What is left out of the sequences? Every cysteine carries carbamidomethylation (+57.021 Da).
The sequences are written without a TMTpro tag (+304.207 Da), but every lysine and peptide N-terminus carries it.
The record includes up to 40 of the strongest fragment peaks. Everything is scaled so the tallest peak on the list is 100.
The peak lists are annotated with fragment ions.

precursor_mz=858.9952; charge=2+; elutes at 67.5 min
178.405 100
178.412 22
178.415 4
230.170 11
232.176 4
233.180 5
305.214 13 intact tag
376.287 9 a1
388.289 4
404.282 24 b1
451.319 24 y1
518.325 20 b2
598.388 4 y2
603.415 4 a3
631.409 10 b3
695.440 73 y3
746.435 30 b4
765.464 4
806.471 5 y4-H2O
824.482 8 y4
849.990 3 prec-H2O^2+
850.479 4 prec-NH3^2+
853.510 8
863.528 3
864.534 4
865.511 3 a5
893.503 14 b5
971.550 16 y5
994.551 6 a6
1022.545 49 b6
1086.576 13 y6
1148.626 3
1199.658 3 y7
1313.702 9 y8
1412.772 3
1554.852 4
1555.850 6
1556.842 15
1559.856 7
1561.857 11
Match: VNIDFEPFK
Chance of being right: 99%
Alternative assignments: none in contention
Formula: C69[13C]14H127N13[15N]4O21
Theoretical neutral mass: 1715.9744 Da
Bonds covered: 8 of 8
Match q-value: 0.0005
Source protein: Eukaryotic peptide chain release factor subunit 1 (ETF1, P62495)
Organism: Homo sapiens
Order not shown by the fragments: none

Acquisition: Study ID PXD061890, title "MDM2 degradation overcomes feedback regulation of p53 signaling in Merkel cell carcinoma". The sample analysed here came from Homo sapiens. Protease for the digest: trypsin. Instrument: Orbitrap Fusion Lumos, HCD.